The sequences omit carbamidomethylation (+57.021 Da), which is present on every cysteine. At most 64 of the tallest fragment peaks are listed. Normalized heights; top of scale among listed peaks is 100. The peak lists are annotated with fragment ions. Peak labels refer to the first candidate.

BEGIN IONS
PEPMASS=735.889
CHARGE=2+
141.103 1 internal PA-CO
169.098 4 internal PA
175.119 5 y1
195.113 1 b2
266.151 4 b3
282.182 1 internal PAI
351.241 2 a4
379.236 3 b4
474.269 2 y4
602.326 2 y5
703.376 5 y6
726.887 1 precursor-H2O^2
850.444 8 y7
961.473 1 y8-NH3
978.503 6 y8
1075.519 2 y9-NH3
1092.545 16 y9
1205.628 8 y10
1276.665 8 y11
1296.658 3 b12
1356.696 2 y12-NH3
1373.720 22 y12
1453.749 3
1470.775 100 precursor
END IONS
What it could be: {"PPAINQFTQALDR": "99%"}
Calculated mass: 1469.7627 Da
Matched intensity: 99%
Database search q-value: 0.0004
Observed mass: 1469.763 Da
Specificity: one end was not made by the enzyme
Order not fixed by the main ion series: A10-D12

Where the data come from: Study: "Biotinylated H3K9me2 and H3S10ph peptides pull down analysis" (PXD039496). The sample is from Mus musculus. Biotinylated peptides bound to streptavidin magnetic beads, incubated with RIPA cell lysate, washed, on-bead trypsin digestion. The sample: strain: EGFP-SSC cell line; material: spermatogonial stem cell lysate; treatment: H3S10ph peptide bait; time: 48 h differentiation co-culture; extract: biotin-streptavidin peptide pull-down, on-bead digest. The peptides come from proteins digested with trypsin. These spectra were measured on Orbitrap Fusion Lumos. Where isotope peaks gave a fragment's charge, it was converted to its singly charged m/z.